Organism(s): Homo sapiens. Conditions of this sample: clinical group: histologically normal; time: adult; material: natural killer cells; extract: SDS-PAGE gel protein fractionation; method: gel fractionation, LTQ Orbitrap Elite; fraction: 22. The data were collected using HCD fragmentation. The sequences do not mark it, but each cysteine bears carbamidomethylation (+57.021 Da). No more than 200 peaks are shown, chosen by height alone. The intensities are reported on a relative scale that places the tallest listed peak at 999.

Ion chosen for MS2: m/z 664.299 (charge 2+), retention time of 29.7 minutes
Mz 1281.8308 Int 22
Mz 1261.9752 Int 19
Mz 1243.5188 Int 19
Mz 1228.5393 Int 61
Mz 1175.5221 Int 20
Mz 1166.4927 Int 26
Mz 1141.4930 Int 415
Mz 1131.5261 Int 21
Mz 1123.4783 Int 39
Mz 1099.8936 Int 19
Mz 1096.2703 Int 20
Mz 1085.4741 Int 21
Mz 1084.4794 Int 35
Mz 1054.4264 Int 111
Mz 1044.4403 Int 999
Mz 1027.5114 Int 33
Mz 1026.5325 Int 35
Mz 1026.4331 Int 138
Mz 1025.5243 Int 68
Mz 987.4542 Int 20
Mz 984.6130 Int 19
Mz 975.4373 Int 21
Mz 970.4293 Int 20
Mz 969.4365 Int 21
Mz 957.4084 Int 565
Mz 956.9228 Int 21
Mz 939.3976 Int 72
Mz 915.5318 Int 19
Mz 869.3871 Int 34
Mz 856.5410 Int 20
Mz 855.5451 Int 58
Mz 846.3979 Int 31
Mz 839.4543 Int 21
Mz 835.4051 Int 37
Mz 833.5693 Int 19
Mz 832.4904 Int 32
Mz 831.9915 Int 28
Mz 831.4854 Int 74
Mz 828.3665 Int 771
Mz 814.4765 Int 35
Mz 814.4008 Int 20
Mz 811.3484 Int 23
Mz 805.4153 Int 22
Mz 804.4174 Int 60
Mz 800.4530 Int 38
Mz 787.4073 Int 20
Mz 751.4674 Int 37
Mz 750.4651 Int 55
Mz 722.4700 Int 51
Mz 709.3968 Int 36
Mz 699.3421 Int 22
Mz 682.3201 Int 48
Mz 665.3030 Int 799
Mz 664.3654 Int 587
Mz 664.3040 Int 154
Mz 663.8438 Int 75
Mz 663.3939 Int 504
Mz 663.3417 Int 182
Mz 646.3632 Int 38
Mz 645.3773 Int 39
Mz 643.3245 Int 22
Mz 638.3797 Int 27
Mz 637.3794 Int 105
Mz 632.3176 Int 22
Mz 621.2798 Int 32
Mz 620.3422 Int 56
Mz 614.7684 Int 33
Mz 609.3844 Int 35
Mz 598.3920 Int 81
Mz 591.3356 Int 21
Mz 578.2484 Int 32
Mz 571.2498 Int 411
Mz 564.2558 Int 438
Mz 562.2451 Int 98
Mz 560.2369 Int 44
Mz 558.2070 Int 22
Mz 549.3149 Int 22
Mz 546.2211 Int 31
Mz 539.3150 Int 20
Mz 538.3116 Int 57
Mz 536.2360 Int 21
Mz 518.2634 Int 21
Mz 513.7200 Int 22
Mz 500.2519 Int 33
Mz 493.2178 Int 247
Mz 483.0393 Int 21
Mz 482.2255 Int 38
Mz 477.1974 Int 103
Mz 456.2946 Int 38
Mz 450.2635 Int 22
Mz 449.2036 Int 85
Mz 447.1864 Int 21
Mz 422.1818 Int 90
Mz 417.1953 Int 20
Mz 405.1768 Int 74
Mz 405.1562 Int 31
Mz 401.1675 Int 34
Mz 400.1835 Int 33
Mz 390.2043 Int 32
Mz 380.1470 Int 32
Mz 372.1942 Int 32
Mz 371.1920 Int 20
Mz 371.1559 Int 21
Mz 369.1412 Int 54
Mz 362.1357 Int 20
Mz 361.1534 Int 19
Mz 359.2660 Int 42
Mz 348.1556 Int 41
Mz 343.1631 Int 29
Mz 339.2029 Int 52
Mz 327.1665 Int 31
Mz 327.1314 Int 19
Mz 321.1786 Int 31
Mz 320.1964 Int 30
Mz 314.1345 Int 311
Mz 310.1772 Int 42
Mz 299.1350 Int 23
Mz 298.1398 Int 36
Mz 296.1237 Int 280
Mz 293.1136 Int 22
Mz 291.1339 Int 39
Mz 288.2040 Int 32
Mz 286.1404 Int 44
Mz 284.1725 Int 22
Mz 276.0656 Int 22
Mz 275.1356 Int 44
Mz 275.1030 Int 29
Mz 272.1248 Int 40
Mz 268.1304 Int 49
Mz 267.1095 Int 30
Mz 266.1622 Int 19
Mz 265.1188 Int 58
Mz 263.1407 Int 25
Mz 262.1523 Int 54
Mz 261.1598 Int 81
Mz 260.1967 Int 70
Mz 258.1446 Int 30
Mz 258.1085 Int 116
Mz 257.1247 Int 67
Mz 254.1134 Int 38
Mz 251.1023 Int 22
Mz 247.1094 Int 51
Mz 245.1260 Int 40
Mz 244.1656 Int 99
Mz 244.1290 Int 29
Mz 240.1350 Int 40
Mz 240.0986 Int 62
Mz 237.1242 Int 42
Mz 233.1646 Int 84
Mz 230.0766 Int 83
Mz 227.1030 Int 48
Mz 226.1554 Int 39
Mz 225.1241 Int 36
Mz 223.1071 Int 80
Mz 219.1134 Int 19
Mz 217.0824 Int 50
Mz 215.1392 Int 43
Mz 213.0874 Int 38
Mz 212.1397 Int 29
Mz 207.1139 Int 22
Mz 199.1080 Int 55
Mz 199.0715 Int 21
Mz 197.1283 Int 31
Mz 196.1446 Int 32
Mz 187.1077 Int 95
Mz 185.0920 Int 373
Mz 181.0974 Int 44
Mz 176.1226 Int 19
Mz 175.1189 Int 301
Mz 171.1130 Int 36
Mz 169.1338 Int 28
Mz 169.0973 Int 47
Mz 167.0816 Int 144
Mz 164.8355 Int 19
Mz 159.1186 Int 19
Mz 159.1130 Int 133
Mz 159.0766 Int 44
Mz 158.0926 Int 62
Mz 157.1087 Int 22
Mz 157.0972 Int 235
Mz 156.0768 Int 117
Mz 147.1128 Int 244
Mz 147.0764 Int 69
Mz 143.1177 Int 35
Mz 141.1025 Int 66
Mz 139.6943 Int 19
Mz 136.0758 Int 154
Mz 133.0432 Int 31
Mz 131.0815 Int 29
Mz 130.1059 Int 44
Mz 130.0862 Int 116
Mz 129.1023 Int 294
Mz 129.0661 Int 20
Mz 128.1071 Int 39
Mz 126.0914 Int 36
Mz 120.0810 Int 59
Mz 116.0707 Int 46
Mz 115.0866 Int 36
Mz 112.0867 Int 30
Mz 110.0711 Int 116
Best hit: VSPSEYTAACSR
Certainty: very high
Mods: only the fixed ones | Elemental formula: C54H86N16O21S | Monoisotopic mass: 1326.5874 Da | Matched intensity: 47% | Bond coverage: 10 of 11 | From protein: Vacuolar protein sorting-associated protein 28 homolog (VPS28, Q9UK41) | Protein's organism: Homo sapiens | Neutral mass: 1326.583 Da
Peak identities: 175.1189 y1; 262.1523 y2; 422.1818 y3; 493.2178 y4; 564.2558 y5; 828.3665 y7; 957.4084 y8; 1044.4403 y9; 1141.4930 y10; 571.2498 y10^2; 614.7684 y11^2; 187.1077 b2; 371.1920 b4; 157.1087 y1-H2O; 158.0926 y1-NH3; 245.1260 y2-NH3; 405.1562 y3-NH3; 939.3976 y8-H2O; 1026.4331 y9-H2O; 513.7200 y9-H2O^2; 1123.4783 y10-H2O; 562.2451 y10-H2O^2; 169.0973 b2-H2O; 482.2255 b5-H2O; 159.1130 a2; 664.3040 parent^2; 157.0972 int(SP-CO); 167.0816 int(SP-H2O); 185.0920 int(SP); 199.0715 int(SE-H2O); 217.0824 int(SE); 237.1242 int(YT-CO); 244.1290 int(TAA); 247.1094 int(YT-H2O); 254.1134 int(SPS-H2O); 265.1188 int(YT); 272.1248 int(SPS); 275.1030 int(EY-H2O); 293.1136 int(EY); 296.1237 int(PSE-H2O); 314.1345 int(PSE); 362.1357 int(SEY-H2O); 380.1470 int(SEY); 401.1675 int(SPSE); 477.1974 int(PSEY); 578.2484 int(PSEYT); 112.0867 imm(R-NH3); 133.0432 imm(C(cam)); 136.0758 imm(Y); 176.1226 y1 isotope